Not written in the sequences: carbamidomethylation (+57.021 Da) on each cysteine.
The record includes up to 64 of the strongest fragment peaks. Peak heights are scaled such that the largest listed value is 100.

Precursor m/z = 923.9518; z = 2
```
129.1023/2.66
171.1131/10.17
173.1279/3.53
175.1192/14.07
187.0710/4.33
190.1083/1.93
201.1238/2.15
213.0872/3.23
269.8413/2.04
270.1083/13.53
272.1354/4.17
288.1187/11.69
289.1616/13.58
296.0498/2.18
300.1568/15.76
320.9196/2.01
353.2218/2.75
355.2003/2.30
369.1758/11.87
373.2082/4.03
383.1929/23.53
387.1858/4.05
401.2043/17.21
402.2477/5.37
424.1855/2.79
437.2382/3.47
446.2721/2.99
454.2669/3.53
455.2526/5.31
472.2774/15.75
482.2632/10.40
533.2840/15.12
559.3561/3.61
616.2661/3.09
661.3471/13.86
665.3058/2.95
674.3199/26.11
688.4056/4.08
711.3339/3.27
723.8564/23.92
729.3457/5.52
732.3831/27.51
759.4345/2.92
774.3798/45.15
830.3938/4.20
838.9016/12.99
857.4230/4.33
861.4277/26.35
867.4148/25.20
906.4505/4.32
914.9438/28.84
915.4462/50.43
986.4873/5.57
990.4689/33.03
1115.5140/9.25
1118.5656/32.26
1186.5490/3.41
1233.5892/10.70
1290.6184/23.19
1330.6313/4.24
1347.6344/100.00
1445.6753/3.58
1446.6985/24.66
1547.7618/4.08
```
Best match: LGETVGGDKEEAQMINR 99%
Modified residues: none
Formula: C75H127N23O29S
Calculated monoisotopic mass: 1845.8891 Da
Intensity explained: 90%
Protein match: Ankyrin repeat and SOCS box protein 6 (ASB6, Q9NWX5)
Protein positions: 221-237
Species: Homo sapiens
Neutral mass: 1845.889 Da
Order not shown by the fragments: none
Assigned peaks:
- y1, 175.1192
- y2, 289.1616
- y3, 402.2477
- y4, 533.2840
- y5, 661.3471
- y6, 732.3831
- y7, 861.4277
- y8, 990.4689
- y9, 1118.5656
- y10, 1233.5892
- y11, 1290.6184
- y12, 1347.6344
- y12 2+, 674.3199
- y13, 1446.6985
- y13 2+, 723.8564
- y14, 1547.7618
- y14 2+, 774.3798
- y15 2+, 838.9016
- y16 2+, 867.4148
- b2, 171.1131
- b3, 300.1568
- b4, 401.2043
- b8, 729.3457
- b10, 986.4873
- b11, 1115.5140
- b12, 1186.5490
- b14, 1445.6753
- y2-NH3, 272.1354
- y15-NH3 2+, 830.3938
- b4-H2O, 383.1929
- b5-H2O, 482.2632
- b8-H2O, 711.3339
- a4, 373.2082
- p-H2O 2+, 914.9438
- p-NH3 2+, 915.4462
- int TV-CO, 173.1279
- int GE, 187.0710
- int TV, 201.1238
- int GET-H2O, 270.1083
- int GET, 288.1187
- int KEE-H2O, 369.1758
- int KEE, 387.1858

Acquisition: This sample is of Homo sapiens origin. Acquired with HCD fragmentation.